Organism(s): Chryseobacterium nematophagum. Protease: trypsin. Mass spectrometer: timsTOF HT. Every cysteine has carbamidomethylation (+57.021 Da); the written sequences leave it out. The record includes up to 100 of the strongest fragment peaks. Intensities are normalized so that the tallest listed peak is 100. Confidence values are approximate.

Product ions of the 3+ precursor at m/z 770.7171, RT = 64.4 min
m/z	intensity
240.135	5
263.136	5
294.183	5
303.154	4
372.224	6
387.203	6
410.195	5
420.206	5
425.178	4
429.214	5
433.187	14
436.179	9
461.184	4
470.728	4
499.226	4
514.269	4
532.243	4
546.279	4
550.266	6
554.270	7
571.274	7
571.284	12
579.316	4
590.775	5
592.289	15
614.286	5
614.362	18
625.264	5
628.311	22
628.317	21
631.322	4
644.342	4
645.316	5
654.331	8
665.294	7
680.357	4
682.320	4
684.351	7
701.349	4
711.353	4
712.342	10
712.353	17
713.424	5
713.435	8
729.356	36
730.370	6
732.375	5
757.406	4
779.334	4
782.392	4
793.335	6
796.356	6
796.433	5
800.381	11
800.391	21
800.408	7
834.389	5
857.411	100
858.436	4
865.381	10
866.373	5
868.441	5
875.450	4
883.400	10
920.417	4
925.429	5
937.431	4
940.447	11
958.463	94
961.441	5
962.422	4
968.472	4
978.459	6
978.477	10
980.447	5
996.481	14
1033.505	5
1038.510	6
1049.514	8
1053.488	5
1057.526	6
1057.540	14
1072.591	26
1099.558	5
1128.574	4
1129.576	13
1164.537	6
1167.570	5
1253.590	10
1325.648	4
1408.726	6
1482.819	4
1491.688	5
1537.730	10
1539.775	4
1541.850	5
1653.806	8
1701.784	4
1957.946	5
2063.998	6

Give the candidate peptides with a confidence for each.
GSIFYNNSLWAVTGATGGGYFK [firm]

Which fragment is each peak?
240.135	b(3)-H2O
294.183	y(2)
387.203	b(4)-H2O
420.206	y(9)-H2O^2
429.214	y(9)^2
470.728	y(10)-H2O^2
514.269	y(4)
550.266	b(5)-H2O
554.270	y(5)-NH3
571.284	y(5)
628.311	y(6)
665.294	b(6)-NH3
682.320	b(6)
711.353	y(7)-H2O
712.342	y(7)-NH3
729.356	y(7)
779.334	b(7)-NH3
782.392	y(8)-H2O
796.356	b(7)
800.391	y(8)
857.411	y(9)
865.381	b(8)-H2O
866.373	b(8)-NH3
883.400	b(8)
940.447	y(10)-H2O
958.463	y(10)
978.477	b(9)-H2O
996.481	b(9)
1057.526	y(11)
1128.574	y(12)
1164.537	b(10)-H2O
1253.590	b(11)